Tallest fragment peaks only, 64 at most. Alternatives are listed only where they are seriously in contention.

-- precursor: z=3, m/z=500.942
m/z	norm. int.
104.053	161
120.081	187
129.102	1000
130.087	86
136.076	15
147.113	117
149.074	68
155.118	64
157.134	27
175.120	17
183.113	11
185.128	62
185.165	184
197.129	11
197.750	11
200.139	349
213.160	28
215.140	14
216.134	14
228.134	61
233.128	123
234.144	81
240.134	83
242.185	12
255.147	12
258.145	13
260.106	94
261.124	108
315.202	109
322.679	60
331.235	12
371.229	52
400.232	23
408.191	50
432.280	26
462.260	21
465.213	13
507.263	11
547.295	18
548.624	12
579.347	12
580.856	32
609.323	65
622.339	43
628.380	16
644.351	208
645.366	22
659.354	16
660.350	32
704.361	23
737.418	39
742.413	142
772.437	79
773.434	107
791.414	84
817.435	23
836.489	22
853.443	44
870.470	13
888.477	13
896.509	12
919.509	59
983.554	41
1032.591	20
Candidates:
1. (+42.01)-SKPYFVKFEVSK (probable)
2. SK(+42.01)PYFVKFEVSK (unlikely)
Formula: C73H109N15O19; Calculated monoisotopic mass: 1499.8024 Da; Share of listed intensity explained: 44%; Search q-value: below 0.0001; Source protein: Large ribosomal subunit protein eL8 (rpl7ae, A0A060HL12); Location: 2-13; Measured neutral mass: 1499.804 Da; Order not shown by the fragments: S1-K2, P3-Y4, E9-V10
Assigned peaks (first sequence):
- y1-H2O, 129.102
- Imm-F, 120.081
- y1, 147.113
- y3-H2O, 315.202
- y1-NH3, 130.087
- b2-H2O, 240.134
- y2, 234.144
- y5, 609.323
- int PYF, 408.191
- y10++, 622.339
- y8, 983.554
- y6, 737.418
- y7, 836.489
- y4, 462.260
- Imm-Y, 136.076
- y2-H2O, 216.134
- b2, 258.145
- int PYFV, 507.263

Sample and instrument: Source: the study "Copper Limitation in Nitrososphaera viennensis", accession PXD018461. Sample origin: Nitrososphaera viennensis EN76. Conditions of this sample: strain: EN76; material: cells; treatment: copper limitation (TETA chelator); time: 13 days; extract: TRIzol protein extract. Cleaved with trypsin. Acquisition was done on Q Exactive Plus. Where isotope peaks gave a fragment's charge, it was converted to its singly charged m/z.